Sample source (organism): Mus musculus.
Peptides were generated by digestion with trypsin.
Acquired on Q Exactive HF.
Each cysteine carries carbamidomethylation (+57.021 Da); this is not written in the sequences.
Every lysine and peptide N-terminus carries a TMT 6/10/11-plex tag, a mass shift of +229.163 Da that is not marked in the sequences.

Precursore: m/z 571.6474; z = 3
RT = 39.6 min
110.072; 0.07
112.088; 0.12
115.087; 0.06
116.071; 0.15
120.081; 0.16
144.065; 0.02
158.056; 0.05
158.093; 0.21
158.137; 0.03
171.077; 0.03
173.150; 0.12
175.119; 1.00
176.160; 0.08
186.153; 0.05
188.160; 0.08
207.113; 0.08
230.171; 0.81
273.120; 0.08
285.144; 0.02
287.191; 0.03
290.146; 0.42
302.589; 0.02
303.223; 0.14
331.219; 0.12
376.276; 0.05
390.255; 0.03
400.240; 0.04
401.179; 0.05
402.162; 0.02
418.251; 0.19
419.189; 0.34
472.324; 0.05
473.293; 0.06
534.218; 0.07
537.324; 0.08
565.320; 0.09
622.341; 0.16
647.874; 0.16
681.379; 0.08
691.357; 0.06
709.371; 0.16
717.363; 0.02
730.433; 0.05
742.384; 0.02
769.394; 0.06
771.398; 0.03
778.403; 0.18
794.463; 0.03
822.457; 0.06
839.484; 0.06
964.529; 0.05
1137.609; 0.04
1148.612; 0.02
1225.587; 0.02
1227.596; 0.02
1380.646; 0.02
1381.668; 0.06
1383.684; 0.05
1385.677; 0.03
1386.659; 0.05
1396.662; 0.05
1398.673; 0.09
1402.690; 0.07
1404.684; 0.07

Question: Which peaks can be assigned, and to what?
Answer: 175.119 -> y1; 230.171 -> intact tag; 290.146 -> y2; 419.189 -> y3; 158.093 -> y1-NH3; 418.251 -> b2; 622.341 -> b4; 647.874 -> b8(2+); 709.371 -> b5; 120.081 -> immonium F; 303.223 -> a1; 331.219 -> b1; 112.088 -> immonium R-NH3; 565.320 -> b3; 681.379 -> a5; 273.120 -> y2-NH3; 537.324 -> a3; 534.218 -> y4; 822.457 -> b6; 691.357 -> b5-H2O; 473.293 -> int KD; 401.179 -> y3-H2O; 400.240 -> b2-H2O; 390.255 -> a2; 794.463 -> a6; 402.162 -> y3-NH3; 717.363 -> int KDED; 1148.612 -> y8

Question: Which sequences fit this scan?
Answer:
1. TSFGSLKDEDR - 99%